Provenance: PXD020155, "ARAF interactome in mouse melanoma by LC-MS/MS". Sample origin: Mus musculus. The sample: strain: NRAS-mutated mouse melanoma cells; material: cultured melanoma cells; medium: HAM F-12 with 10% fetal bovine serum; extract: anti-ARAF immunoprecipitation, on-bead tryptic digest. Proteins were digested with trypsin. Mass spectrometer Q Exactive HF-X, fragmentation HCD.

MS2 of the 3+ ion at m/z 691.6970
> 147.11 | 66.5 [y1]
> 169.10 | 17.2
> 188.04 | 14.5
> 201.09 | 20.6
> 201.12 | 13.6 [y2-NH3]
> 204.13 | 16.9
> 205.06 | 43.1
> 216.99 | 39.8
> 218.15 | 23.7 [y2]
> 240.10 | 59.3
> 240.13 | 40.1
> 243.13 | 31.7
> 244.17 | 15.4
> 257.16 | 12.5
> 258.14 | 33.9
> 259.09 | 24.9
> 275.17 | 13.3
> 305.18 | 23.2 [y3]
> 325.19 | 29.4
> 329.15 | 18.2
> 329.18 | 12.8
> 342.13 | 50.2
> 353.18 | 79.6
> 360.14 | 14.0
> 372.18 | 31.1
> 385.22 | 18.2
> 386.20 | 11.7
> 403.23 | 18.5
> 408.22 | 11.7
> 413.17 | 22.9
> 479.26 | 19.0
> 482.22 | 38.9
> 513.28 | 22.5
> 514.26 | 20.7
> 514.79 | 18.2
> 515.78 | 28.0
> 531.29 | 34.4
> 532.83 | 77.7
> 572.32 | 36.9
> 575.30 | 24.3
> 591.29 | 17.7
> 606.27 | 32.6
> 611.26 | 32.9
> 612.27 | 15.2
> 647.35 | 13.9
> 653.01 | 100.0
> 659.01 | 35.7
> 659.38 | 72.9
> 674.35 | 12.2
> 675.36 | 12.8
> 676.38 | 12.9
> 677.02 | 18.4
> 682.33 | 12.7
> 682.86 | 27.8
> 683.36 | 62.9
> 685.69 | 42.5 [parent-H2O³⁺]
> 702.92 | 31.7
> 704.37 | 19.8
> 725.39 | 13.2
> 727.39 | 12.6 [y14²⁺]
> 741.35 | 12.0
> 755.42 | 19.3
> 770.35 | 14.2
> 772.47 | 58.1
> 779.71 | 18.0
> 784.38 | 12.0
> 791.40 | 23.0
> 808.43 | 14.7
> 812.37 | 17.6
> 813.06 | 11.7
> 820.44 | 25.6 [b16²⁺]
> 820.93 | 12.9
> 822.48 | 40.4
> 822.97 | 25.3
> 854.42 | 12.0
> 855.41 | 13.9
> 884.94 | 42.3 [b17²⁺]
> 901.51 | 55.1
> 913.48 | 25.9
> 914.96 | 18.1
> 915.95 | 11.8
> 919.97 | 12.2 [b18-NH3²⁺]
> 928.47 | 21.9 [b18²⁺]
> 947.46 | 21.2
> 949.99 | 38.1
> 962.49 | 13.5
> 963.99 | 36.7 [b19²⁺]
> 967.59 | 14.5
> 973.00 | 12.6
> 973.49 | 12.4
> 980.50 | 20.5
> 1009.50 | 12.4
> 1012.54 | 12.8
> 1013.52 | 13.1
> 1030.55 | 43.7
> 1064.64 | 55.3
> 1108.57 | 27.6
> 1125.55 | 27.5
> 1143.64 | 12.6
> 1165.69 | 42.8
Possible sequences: {"TSSTSRPASLPRVPAMESAK": "90%"}
PTMs: none; Calculated mass: 2072.0684 Da; Error: +0.4 ppm; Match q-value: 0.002; From protein: Cytospin-A (Specc1l, Q2KN98); Precursor neutral mass: 2072.069 Da; Order taken from the database: T1-R6, P7-M16